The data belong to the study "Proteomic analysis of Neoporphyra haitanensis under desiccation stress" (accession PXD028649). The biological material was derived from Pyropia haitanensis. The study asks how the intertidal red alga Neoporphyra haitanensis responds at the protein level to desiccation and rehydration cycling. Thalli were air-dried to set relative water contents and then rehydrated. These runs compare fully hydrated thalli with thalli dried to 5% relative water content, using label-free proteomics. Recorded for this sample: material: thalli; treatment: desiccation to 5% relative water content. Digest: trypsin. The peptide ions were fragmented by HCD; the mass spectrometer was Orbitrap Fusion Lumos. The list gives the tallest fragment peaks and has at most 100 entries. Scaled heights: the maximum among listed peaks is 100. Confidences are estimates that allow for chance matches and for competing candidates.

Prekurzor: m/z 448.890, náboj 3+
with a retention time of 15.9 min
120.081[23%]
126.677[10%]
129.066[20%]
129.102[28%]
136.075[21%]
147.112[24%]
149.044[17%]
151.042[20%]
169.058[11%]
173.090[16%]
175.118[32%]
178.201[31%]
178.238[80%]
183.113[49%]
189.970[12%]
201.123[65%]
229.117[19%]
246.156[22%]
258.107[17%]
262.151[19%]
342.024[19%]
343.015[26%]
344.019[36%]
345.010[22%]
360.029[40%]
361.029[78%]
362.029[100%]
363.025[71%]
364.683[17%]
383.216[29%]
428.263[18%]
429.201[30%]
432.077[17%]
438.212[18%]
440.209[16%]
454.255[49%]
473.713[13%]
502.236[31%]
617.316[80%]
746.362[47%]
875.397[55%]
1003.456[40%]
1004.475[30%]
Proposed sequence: EVIGAEEYAHAR
Estimated confidence: very strong
PTMs: none | Theoretical neutral mass: 1343.6470 Da | Explained intensity: 41% | Bonds covered: 10 of 11 | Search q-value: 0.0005 | Source protein: Uncharacterized protein (I4F81_010497, A0ACC3CD36)
Assignments: 136.075 -> immonium Y; 175.118 -> y_1+; 201.123 -> a_2+; 229.117 -> b_2+; 246.156 -> y_2+; 258.107 -> internal GAE; 364.683 -> y_6-H2O++; 383.216 -> y_3+; 429.201 -> y_7-H2O++; 438.212 -> y_7++; 454.255 -> y_4+; 473.713 -> y_8++; 502.236 -> y_9++; 617.316 -> y_5+; 746.362 -> y_6+; 875.397 -> y_7+; 1003.456 -> y_9+